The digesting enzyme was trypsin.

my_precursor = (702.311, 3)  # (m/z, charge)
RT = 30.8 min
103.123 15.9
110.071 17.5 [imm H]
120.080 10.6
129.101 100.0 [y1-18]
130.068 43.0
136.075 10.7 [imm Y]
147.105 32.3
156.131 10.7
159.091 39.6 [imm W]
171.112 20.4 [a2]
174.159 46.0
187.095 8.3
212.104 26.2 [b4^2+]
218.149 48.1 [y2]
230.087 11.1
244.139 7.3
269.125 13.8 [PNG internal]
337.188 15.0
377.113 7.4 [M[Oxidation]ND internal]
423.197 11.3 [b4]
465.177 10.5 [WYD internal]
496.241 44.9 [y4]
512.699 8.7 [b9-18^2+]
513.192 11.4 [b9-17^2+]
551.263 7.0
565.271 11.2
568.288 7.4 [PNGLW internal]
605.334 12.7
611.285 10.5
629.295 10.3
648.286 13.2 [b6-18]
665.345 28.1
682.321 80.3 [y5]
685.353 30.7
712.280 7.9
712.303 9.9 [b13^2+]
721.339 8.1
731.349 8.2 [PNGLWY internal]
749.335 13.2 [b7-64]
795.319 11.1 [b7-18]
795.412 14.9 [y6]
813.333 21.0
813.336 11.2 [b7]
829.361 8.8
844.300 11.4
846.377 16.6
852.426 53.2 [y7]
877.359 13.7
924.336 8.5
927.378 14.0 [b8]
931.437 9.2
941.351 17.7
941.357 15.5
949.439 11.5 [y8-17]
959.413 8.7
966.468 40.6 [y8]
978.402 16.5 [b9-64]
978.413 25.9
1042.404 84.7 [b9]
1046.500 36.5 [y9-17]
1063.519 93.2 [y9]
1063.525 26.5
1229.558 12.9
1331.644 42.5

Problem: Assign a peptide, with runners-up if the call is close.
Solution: TPSHGWM[Oxidation]NDPNGLWYDAK [0.95]

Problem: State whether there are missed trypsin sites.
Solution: Count: 0.